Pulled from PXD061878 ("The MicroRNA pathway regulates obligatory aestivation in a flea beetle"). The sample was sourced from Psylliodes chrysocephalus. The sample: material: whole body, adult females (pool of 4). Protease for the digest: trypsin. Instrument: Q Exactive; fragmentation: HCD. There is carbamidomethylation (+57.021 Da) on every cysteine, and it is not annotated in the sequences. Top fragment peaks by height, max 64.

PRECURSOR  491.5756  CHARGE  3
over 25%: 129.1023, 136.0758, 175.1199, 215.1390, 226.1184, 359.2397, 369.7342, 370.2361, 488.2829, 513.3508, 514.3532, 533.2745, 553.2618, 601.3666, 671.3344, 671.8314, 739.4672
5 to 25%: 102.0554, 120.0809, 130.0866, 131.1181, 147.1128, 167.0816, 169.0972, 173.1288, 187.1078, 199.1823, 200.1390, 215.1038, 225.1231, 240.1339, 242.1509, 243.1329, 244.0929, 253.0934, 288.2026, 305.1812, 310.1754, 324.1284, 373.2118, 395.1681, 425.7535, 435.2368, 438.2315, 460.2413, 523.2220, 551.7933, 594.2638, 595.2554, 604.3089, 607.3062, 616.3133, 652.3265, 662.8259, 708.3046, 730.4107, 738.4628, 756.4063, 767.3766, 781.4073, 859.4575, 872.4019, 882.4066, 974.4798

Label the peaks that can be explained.
129.10  y1-H2O
136.08  imm Y
553.26  y4
652.33  y5
523.22  b5
147.11  y1
708.30  b7
310.18  y2
130.09  y1-NH3
253.09  b2
395.17  b4
594.26  b6
438.23  y3
324.13  b3

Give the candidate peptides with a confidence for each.
DHAAQANLVDQYK
Confidence: near certain

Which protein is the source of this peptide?
Laminin subunit gamma-1 (PSYICH_LOCUS1094, A0A9P0G280), residues 1566 to 1578.

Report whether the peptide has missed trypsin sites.
There are none.

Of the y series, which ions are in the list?
y1, y2, y3, y4 and y5.

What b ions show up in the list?
b2, b3, b4, b5, b6 and b7.